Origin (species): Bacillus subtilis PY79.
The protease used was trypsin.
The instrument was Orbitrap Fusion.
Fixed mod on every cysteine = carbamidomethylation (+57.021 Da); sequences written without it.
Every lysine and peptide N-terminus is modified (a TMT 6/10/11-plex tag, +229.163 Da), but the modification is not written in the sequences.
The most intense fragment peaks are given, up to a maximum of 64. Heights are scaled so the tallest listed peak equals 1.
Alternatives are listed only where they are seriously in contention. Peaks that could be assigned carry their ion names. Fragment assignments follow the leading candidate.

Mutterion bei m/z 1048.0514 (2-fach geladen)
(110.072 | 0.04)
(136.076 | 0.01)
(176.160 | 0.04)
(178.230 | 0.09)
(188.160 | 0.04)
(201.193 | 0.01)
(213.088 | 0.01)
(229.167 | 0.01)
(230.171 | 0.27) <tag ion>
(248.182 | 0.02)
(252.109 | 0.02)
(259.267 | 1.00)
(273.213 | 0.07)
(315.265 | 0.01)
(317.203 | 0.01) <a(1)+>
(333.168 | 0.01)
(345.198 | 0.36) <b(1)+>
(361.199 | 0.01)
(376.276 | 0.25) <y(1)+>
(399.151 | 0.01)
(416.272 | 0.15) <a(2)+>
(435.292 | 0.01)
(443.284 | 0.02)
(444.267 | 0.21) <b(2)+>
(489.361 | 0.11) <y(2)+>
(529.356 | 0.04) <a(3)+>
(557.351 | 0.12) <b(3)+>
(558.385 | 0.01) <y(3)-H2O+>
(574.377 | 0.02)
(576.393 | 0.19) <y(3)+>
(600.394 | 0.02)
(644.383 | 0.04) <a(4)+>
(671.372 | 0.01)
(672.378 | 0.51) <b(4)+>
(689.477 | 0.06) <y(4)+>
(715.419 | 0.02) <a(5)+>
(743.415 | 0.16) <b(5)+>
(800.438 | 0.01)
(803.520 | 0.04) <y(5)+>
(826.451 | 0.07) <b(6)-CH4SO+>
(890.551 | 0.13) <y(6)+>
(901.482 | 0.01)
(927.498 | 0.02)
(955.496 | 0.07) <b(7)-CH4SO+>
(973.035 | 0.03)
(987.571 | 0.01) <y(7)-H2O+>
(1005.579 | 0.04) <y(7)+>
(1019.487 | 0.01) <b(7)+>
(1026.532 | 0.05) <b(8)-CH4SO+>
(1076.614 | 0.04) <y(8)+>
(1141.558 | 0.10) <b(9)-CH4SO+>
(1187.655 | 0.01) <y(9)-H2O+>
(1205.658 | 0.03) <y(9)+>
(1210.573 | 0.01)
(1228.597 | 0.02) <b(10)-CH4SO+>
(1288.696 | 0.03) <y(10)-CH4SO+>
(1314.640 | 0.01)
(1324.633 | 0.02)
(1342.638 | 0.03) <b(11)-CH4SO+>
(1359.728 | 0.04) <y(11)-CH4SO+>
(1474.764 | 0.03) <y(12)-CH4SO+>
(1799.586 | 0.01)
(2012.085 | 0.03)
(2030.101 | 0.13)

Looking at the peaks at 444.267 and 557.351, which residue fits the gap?
The difference is 113.084, which corresponds to leucine or isoleucine (L/I), residue mass 113.084.

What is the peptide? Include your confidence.
DVLDAM(ox)EADSNISLK (99%)

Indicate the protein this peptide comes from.
Glycerol kinase (glpK, P18157), residues 389 to 403.

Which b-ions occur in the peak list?
b1, b2, b3, b4, b5 and b7.